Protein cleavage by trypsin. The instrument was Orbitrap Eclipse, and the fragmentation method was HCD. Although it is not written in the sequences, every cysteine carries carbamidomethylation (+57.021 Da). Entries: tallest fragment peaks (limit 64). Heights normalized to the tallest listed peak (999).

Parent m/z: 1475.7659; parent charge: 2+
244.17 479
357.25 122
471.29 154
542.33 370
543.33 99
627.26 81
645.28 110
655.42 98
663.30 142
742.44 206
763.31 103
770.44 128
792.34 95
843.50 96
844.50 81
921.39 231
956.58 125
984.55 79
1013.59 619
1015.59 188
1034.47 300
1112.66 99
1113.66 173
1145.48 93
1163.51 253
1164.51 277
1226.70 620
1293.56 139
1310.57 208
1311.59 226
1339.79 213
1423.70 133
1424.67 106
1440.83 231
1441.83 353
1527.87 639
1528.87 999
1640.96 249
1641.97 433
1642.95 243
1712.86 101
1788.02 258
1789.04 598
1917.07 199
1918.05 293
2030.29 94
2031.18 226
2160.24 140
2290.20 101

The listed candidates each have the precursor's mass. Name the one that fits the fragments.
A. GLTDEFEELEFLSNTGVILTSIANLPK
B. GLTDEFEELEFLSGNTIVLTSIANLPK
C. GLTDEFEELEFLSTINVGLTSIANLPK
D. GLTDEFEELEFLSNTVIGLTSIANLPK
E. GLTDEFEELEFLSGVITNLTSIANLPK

(C)

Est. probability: 99%
Interpreted peaks: 244.17 [y2], 357.25 [y3], 471.29 [y4], 542.33 [y5], 645.28 [b6-H2O], 655.42 [y6], 663.30 [b6], 742.44 [y7], 792.34 [b7], 843.50 [y8], 921.39 [b8], 956.58 [y9], 1013.59 [y10], 1015.59 [y19++], 1034.47 [b9], 1112.66 [y11], 1145.48 [b10-H2O], 1163.51 [b10], 1164.51 [b10 isotope], 1226.70 [y12], 1310.57 [b11], 1339.79 [y13], 1440.83 [y14], 1441.83 [y14 isotope], 1527.87 [y15], 1528.87 [y15 isotope], 1640.96 [y16], 1641.97 [y16 isotope], 1788.02 [y17], 1917.07 [y18]